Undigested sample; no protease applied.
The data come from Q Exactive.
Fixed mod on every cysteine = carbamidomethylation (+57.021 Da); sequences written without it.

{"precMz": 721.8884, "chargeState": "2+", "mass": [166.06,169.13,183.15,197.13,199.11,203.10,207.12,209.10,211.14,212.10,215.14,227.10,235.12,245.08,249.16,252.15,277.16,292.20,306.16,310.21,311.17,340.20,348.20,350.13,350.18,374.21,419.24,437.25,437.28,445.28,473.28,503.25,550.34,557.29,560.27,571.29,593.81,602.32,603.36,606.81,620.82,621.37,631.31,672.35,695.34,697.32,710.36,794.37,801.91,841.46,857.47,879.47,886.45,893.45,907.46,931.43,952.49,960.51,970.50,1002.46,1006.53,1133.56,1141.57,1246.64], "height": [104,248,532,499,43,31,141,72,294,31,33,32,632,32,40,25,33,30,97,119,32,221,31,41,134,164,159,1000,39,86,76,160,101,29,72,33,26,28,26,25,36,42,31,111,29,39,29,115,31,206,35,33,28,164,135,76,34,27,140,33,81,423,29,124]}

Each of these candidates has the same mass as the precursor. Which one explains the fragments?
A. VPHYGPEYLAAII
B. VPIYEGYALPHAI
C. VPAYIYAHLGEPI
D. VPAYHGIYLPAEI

VPIYEGYALPHAI, candidate B. Counting the matched b and y ions gives 3 for A, 16 for B, 3 for C and 3 for D.

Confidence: 0.99
Fragment assignments: 169.13 a2, 183.15 int. PI-CO, 197.13 b2, 207.12 int. PH-CO, 209.10 int. HA, 211.14 int. PI, 235.12 int. PH, 249.16 int. IY-CO, 277.16 int. IY, 292.20 b3-H2O, 306.16 int. PHA, 310.21 b3, 340.20 y3, 348.20 int. LPH, 350.13 int. YEG, 374.21 int. PIY, 419.24 y4-H2O, 437.25 y4, 445.28 a4, 473.28 b4, 503.25 int. PIYE, 550.34 y5, 560.27 int. PIYEG, 602.32 b5, 620.82 b11^2+, 621.37 y6, 672.35 y12^2+, 841.46 y8, 893.45 b8, 952.49 y9-H2O, 970.50 y9, 1006.53 b9, 1133.56 y10, 1246.64 y11